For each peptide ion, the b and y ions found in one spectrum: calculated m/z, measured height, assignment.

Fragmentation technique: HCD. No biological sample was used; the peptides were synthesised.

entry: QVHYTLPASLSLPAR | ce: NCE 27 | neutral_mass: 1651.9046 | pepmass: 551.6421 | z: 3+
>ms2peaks
172.1080/23 [y3^2] 175.1190/42 [y1] 228.1343/7 [b2] 228.6501/15 [y4^2]
315.1557/7 [b5^2] 328.7081/21 [y6^2] 343.2088/434 [y3] 365.1932/20 [b3]
371.6978/22 [b6^2] 420.2242/128 [b7^2] 455.7427/76 [b8^2] 456.2929/299 [y4]
499.2587/97 [b9^2] 512.8111/4 [y10^2] 528.2565/31 [b4] 543.3250/999 [y5]
555.8007/7 [b10^2] 599.3168/27 [b11^2] 629.3042/86 [b5] 656.4090/187 [y6]
742.3882/432 [b6] 743.4410/305 [y7] 814.4781/116 [y8] 910.4781/110 [b8]
911.5309/85 [y9] 997.5101/132 [b9] 1197.6262/5 [b11]

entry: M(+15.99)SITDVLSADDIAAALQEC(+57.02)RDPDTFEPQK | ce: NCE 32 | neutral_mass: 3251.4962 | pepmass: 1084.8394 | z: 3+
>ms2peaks
147.1128/31 [y1] 235.0747/482 [b2] 275.1714/53 [y2] 348.1588/589 [b3]
372.2242/999 [y3] 449.2065/103 [b4] 501.2667/127 [y4] 564.2334/180 [b5]
648.3351/44 [y5] 663.3018/90 [b6] 749.3828/162 [y6] 864.4098/31 [y7]
917.4254/41 [y15^2] 952.9440/30 [y16^2] 961.4625/299 [y8] 988.4625/68 [y17^2]
1045.0046/79 [y18^2] 1102.5181/52 [y19^2] 1160.0315/47 [y20^2] 1195.5500/53 [y21^2]
1239.0660/203 [y22^2] 1295.6082/157 [y23^2] 1392.6212/56 [y11] 1402.6558/72 [y25^2]
1453.1797/83 [y26^2] 1833.8436/49 [y15]

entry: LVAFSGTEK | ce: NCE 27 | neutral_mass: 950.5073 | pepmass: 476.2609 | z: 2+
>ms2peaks
147.1128/36 [y1] 213.1598/316 [b2] 276.1554/18 [y2] 284.1969/37 [b3]
370.1847/13 [y7^2] 419.7189/17 [y8^2] 434.2245/19 [y4] 521.2566/88 [y5]
668.3250/146 [y6] 739.3621/999 [y7] 838.4305/109 [y8]

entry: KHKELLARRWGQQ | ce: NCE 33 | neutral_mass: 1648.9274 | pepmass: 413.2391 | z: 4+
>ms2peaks
147.0764/586 [y1] 262.1530/32 [b4^2] 266.1612/285 [b2] 318.6950/39 [b5^2]
451.2412/305 [y7^2] 462.2651/56 [y11^3] 501.9600/261 [b12^3] 507.7832/693 [y8^2]
507.9514/999 [y12^3] 564.3253/587 [y9^2] 628.8466/563 [y10^2] 692.8940/295 [y11^2]

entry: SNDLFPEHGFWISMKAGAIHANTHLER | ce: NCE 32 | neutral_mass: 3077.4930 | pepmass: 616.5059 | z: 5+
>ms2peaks
175.1190/708 [y1] 202.0822/844 [b2] 304.1616/123 [y2] 317.1092/934 [b3]
328.1797/205 [y5^2] 417.2456/146 [y3] 420.7198/242 [y7^2] 430.1932/92 [b4]
473.2601/302 [y13^3] 489.2492/469 [y8^2] 545.7913/134 [y9^2] 545.9510/260 [y15^3]
554.3045/222 [y4] 581.3098/124 [y10^2] 609.8206/361 [y11^2] 645.3391/999 [y12^2]
655.3522/273 [y5] 709.3866/615 [y13^2] 713.7021/315 [y19^3] 759.3884/848 [y20^3]
769.3951/476 [y6] 774.9068/318 [y14^2] 802.4026/278 [y21^3] 818.4229/604 [y15^2]
834.7535/652 [y22^3] 840.4323/538 [y7] 874.9648/188 [y16^2] 883.7763/141 [y23^3]
977.4911/261 [y8]

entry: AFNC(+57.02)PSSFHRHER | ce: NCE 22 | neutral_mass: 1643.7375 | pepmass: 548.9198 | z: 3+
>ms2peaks
175.1190/13 [y1] 219.1128/157 [b2] 299.1644/6 [y4^2] 304.1616/6 [y2]
333.1557/47 [b3] 484.7441/10 [y7^2] 493.1864/59 [b4] 528.2601/17 [y8^2]
576.7865/666 [y9^2] 656.8018/347 [y10^2] 713.8233/999 [y11^2] 735.8202/9 [b12^2]
787.3575/35 [y12^2]

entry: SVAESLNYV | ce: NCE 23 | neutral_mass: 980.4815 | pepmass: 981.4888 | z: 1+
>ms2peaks
474.2195/190 [b5] 508.2766/141 [y4] 587.3035/269 [b6] 595.3086/190 [y5]
701.3464/377 [b7] 724.3512/131 [y6] 795.3883/234 [y7] 864.4098/999 [b8]

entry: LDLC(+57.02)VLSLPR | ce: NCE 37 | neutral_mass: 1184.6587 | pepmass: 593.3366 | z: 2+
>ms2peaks
175.1190/87 [y1] 229.1183/403 [b2] 272.1717/307 [y2] 342.2024/119 [b3]
385.2558/122 [y3] 422.7391/16 [y7^2] 472.2878/539 [y4] 502.2330/27 [b4]
585.3719/999 [y5] 601.3014/22 [b5] 684.4403/868 [y6] 844.4709/856 [y7]
957.5550/311 [y8] 1072.5819/259 [y9]

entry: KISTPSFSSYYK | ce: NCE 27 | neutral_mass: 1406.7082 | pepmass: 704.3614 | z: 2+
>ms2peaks
147.1128/104 [y1] 242.1863/190 [b2] 310.1761/141 [y2] 329.2183/52 [b3]
430.2660/134 [b4] 473.2395/42 [y3] 489.7320/49 [y8^2] 527.3188/5 [b5]
540.2559/15 [y9^2] 560.2715/45 [y4] 614.3508/8 [b6] 631.3086/5 [b11^2]
647.3035/61 [y5] 761.4192/20 [b7] 794.3719/33 [y6] 848.4512/9 [b8]
881.4039/41 [y7] 935.4833/39 [b9] 978.4567/664 [y8] 1079.5044/141 [y9]
1098.5466/98 [b10] 1166.5364/999 [y10] 1261.6100/81 [b11] 1279.6205/293 [y11]

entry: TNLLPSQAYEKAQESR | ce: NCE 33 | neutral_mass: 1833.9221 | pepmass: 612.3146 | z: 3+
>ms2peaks
175.1190/215 [y1] 216.0979/707 [b2] 262.1510/146 [y2] 329.1819/432 [b3]
391.1936/31 [y3] 442.2660/23 [b4] 519.2521/68 [y4] 539.3188/21 [b5]
541.2673/53 [y9^2] 590.2892/112 [y5] 605.2966/89 [y10^2] 648.8126/125 [y11^2]
697.3389/999 [y12^2] 718.3842/128 [y6] 753.8810/158 [y13^2] 810.4230/77 [y14^2]
847.4268/77 [y7] 1010.4902/108 [y8] 1081.5272/67 [y9]

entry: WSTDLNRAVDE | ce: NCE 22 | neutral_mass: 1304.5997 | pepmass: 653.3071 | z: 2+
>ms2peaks
148.0604/212 [y1] 263.0874/999 [y2] 274.1186/427 [b2] 362.1558/139 [y3]
433.1929/94 [y4] 437.2143/33 [b7^2] 472.7329/95 [b8^2] 490.1932/120 [b4]
516.7515/55 [y9^2] 522.2671/274 [b9^2] 579.7805/539 [b10^2] 589.2940/101 [y5]
603.2773/88 [b5] 703.3369/351 [y6] 816.4210/231 [y7] 873.4213/106 [b7]
931.4479/239 [y8] 944.4584/160 [b8] 1032.4956/918 [y9] 1043.5269/829 [b9]
1119.5277/479 [y10] 1158.5538/158 [b10]